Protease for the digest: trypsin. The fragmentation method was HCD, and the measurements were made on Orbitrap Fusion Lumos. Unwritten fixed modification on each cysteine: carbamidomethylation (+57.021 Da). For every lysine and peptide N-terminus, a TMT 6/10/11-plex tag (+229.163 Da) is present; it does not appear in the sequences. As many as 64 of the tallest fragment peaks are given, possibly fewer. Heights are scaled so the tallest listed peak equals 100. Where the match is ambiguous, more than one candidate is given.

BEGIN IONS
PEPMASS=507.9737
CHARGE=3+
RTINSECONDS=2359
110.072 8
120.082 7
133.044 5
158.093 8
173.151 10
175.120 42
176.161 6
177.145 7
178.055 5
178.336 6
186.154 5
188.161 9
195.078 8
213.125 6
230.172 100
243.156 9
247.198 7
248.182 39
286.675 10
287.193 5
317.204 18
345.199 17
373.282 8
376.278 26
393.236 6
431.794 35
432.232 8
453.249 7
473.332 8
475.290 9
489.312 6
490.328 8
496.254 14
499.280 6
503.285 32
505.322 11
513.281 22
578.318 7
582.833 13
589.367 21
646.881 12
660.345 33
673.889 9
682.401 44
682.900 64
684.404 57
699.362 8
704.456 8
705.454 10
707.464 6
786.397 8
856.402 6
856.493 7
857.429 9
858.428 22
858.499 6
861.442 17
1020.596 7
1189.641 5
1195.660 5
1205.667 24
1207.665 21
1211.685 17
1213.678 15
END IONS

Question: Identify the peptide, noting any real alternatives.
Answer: DSLDKEK
ID confidence: 0.99

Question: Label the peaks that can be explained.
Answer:
| m/z | ion |
|---|---|
| 376.28 | y1 |
| 505.32 | y2 |
| 431.79 | y3(2+) |
| 489.31 | y4(2+) |
| 589.37 | y6(2+) |
| 345.20 | b1 |
| 432.23 | b2 |
| 660.35 | b4 |
| 317.20 | a1 |
| 230.17 | intact tag |

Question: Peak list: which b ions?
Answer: b1, b2 and b4.

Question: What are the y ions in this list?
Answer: y1, y2, y3, y4 and y6.

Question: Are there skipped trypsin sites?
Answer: Missed sites: 1, after K5.

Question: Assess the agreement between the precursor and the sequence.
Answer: That is an error of -1.7 ppm, since the calculated m/z is 507.9746.